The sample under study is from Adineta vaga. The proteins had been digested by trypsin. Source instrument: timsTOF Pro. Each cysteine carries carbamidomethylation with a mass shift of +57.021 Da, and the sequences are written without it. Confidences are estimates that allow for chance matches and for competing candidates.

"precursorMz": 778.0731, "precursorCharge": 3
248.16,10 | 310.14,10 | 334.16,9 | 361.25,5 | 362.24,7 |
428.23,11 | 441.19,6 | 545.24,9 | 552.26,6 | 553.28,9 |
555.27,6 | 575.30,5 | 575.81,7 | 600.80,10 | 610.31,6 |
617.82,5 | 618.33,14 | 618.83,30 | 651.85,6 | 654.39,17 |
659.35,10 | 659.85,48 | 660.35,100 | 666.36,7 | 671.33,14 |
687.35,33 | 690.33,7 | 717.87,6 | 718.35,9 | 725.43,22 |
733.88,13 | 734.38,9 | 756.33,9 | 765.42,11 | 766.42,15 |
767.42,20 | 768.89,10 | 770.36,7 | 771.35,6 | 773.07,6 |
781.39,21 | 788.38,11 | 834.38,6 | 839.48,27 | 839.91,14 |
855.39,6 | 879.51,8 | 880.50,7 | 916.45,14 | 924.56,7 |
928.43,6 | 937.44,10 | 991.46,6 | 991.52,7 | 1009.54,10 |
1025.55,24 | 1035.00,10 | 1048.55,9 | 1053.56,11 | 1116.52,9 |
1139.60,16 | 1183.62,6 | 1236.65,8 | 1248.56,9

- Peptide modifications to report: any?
  No, there is none to report.

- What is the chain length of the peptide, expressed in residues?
  Peptide length = 23 residues.

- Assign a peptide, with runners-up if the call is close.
  SGTGIHIDPLGTSAWNALISGHK (prob. 0.99)

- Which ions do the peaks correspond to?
  428.23 [y4], 654.39 [y6], 725.43 [y7], 839.48 [y8], 1025.55 [y9], 1183.62 [y11], 553.28 [b6], 666.36 [b7], 781.39 [b8], 991.52 [b10], 1048.55 [b11], 575.30 [b12^2+], 618.83 [b13^2+], 839.91 [b17^2+], 767.42 [y15-18^2+], 575.81 [b12^2+ M+1]

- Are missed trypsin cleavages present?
  Missed sites: 0.